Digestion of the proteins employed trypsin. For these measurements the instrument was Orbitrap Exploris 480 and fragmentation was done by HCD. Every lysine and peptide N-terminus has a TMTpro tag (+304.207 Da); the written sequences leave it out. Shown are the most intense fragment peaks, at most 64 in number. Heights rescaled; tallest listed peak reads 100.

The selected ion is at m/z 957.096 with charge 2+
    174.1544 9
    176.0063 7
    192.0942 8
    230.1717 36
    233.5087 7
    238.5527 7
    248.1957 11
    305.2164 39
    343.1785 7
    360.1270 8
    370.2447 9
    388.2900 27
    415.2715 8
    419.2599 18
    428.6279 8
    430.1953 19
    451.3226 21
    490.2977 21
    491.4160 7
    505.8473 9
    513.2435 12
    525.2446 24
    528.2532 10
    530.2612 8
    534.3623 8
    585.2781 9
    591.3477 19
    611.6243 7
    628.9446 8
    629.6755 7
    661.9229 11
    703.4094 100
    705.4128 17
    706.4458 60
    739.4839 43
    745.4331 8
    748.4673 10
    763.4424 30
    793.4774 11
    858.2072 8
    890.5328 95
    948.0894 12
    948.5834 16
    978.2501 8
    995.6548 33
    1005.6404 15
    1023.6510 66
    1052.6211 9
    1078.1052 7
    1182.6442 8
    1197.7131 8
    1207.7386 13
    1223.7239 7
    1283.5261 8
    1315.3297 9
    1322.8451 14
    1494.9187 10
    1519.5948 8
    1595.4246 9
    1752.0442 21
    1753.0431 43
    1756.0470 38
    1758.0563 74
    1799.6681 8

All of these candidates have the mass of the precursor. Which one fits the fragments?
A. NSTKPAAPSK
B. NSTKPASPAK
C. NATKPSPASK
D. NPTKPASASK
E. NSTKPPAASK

NATKPSPASK, candidate C.

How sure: 99%
Identified fragments: 451.32: y1, 706.45: y4, 793.48: y5, 890.53: y6, 1322.85: y7, 661.92: y7++, 1494.92: y9, 419.26: b1, 490.30: b2, 591.35: b3, 1023.65: b4, 1207.74: b6, 1005.64: b4-H2O, 995.65: a4, 948.09: p-H2O++, 948.58: p-NH3++, 305.22: tag ion